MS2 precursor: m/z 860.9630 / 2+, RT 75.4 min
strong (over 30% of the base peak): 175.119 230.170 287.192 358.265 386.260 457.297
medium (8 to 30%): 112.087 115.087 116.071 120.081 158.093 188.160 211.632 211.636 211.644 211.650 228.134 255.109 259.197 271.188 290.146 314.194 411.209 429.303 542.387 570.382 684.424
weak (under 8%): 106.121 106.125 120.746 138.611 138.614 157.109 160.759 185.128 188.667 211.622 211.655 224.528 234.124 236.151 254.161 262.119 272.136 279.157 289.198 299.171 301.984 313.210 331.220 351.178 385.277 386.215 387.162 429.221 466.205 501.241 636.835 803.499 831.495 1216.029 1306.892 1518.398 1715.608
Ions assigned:
  175.12 y1 +R
  331.22 y2 +R
  287.19 b1 +(+229.16)-G
  386.26 b2 +V
  457.30 b3 +A
  570.38 b4 +I
  684.42 b5 +N
  831.50 b6 +F
  157.11 y1-H2O
  158.09 y1-NH3
  313.21 y2-H2O
  314.19 y2-NH3
  429.22 y3-NH3
  259.20 a1
  358.27 a2
  429.30 a3
  542.39 a4
  803.50 a6
  185.13 int(AI)
  228.13 int(IN)
  234.12 int(NF-CO)
  262.12 int(NF)
  272.14 int(DR)
  299.17 int(AIN)
  387.16 int(DDR)
  112.09 immonium R-NH3
  120.08 immonium F
  230.17 cleaved tag
Match: (+229.16)-GVAINFITDDDRR
Probability: 99%
Modified residues: a TMT 6/10/11-plex tag on the N-terminus; Matched intensity: 66%; Observed mass: 1719.911 Da; Order not shown by the fragments: I7-D11

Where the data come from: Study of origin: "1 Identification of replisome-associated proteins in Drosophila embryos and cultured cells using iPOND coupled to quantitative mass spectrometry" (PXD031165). Species sampled: Drosophila melanogaster. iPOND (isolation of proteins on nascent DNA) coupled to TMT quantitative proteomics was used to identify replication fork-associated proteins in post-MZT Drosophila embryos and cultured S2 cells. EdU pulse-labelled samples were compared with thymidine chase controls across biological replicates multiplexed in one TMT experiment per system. The sample: material: whole embryos; time: 3-5 h after egg laying (post-MZT); extract: iPOND streptavidin pull-down of EdU-labelled nascent chromatin; multiplexed conditions: EdU pulse and thymidine chase replicates. Proteolysis: trypsin. Precursor fragmentation: HCD.